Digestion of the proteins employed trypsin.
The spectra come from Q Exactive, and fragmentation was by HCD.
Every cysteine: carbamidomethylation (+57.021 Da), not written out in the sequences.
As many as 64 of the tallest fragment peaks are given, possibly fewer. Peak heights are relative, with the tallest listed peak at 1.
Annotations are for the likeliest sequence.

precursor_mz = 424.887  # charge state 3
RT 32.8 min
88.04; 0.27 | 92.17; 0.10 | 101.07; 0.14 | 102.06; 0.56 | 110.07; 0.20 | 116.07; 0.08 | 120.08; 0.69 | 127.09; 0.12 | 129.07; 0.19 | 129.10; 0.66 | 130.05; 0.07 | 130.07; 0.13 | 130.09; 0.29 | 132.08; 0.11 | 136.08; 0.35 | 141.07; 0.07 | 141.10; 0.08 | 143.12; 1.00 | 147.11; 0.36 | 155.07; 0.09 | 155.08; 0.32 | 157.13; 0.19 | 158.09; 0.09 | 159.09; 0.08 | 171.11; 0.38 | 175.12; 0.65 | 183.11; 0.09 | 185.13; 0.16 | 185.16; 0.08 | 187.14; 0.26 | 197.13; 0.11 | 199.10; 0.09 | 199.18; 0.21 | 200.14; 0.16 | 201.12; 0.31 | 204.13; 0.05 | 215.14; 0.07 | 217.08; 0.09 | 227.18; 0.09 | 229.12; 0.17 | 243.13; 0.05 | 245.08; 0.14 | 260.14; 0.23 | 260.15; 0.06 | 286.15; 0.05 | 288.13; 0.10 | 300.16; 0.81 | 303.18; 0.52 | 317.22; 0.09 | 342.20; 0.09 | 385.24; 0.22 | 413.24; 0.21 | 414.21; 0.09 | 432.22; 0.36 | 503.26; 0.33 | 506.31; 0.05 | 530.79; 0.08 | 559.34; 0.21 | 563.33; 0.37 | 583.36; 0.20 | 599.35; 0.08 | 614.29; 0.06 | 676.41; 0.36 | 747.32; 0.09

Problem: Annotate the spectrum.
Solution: 175.12 = y1, 303.18 = y2, 432.22 = y3, 503.26 = y4, 747.32 = y6, 185.13 = b2, 300.16 = b3, 413.24 = b4, 158.09 = y1-NH3, 286.15 = y2-NH3, 414.21 = y3-H2O, 614.29 = y5-H2O, 157.13 = a2, 385.24 = a4, 342.20 = int DLL, 88.04 = immonium D, 101.07 = immonium Q, 102.06 = immonium E

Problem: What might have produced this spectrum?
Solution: LADLLDEAEQR (near certain)

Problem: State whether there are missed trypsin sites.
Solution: No.

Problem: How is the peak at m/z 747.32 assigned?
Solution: You are looking at y6 at m/z 747.32, which corresponds to the last 6 residues (DEAEQR), charge 1+.

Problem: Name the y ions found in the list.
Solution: y1, y2, y3, y4 and y6.